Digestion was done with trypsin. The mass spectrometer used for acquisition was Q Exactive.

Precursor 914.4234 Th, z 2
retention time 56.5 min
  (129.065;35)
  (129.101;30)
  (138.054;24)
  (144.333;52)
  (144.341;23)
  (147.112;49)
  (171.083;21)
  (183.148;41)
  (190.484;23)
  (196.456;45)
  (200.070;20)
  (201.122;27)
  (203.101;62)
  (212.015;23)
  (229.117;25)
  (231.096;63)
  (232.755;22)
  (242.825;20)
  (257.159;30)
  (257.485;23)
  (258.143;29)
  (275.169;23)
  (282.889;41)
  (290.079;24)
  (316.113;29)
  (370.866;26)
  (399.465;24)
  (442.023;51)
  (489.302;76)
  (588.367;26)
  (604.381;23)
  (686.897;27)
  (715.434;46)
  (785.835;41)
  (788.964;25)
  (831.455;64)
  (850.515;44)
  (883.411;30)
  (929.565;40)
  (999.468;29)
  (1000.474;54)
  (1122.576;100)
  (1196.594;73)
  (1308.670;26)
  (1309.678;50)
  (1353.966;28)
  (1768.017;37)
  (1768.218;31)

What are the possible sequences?
TEEC[+57.0215]SVYQNEVTIQK
Confidence in the match: very strong, 99%

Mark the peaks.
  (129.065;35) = none
  (129.101;30) = y1-H2O
  (138.054;24) = none
  (144.333;52) = none
  (144.341;23) = none
  (147.112;49) = y1
  (171.083;21) = none
  (183.148;41) = none
  (190.484;23) = none
  (196.456;45) = none
  (200.070;20) = none
  (201.122;27) = none
  (203.101;62) = a2
  (212.015;23) = none
  (229.117;25) = none
  (231.096;63) = b2
  (232.755;22) = none
  (242.825;20) = none
  (257.159;30) = y2-H2O
  (257.485;23) = none
  (258.143;29) = y2-NH3
  (275.169;23) = y2
  (282.889;41) = none
  (290.079;24) = none
  (316.113;29) = none
  (370.866;26) = none
  (399.465;24) = none
  (442.023;51) = none
  (489.302;76) = y4
  (588.367;26) = y5
  (604.381;23) = none
  (686.897;27) = none
  (715.434;46) = none
  (785.835;41) = none
  (788.964;25) = none
  (831.455;64) = y7
  (850.515;44) = none
  (883.411;30) = none
  (929.565;40) = none
  (999.468;29) = none
  (1000.474;54) = none
  (1122.576;100) = y9
  (1196.594;73) = none
  (1308.670;26) = y11
  (1309.678;50) = none
  (1353.966;28) = none
  (1768.017;37) = none
  (1768.218;31) = none

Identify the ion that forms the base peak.
The signal at m/z 1122.576 corresponds to y9, namely the last 9 residues (YQNEVTIQK), charge 1+.